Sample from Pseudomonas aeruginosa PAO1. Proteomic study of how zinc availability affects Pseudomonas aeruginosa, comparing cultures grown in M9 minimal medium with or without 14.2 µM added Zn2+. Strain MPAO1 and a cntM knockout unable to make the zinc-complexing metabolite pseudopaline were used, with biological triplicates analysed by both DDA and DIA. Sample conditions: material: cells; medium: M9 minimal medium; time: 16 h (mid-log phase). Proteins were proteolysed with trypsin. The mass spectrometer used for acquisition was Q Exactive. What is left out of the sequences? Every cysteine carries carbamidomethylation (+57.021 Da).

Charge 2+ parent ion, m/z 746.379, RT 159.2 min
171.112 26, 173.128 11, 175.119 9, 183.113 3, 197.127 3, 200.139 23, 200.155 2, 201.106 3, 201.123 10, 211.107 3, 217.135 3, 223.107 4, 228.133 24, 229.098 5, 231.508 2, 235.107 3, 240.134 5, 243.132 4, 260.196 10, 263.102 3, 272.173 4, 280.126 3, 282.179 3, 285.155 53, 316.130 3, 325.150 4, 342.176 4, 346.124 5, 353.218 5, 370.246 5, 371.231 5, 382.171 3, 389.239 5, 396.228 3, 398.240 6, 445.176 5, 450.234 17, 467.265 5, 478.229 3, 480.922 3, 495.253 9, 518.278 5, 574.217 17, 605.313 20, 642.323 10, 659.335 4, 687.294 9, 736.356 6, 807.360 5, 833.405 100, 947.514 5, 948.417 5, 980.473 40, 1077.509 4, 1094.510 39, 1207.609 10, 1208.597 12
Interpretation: GLNLNFPMSEELK 99%
Elemental formula: C66H106N16O21S; Calculated mass: 1490.7439 Da; Intensity explained: 74%; Backbone bonds with an ion: 10 of 12; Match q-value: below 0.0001; Source protein: L-glutamate/L-aspartate-binding protein (PA1342, Q9I402); Protein positions: 276-288; Protein's organism: Pseudomonas aeruginosa
What each peak is: 260.196 is y2 | 389.239 is y3 | 518.278 is y4 | 605.313 is y5 | 736.356 is y6 | 833.405 is y7 | 980.473 is y8 | 1094.510 is y9 | 1207.609 is y10 | 171.112 is b2 | 285.155 is b3 | 398.240 is b4 | 371.231 is y3-H2O | 495.253 is b5-NH3 | 642.323 is b6-NH3 | 370.246 is a4 | 200.139 is LN-CO internal | 201.106 is PM-CO internal | 228.133 is LN internal | 229.098 is PM internal | 243.132 is EL internal | 316.130 is PMS internal | 342.176 is NLN internal | 346.124 is SEE internal | 445.176 is PMSE internal | 574.217 is PMSEE internal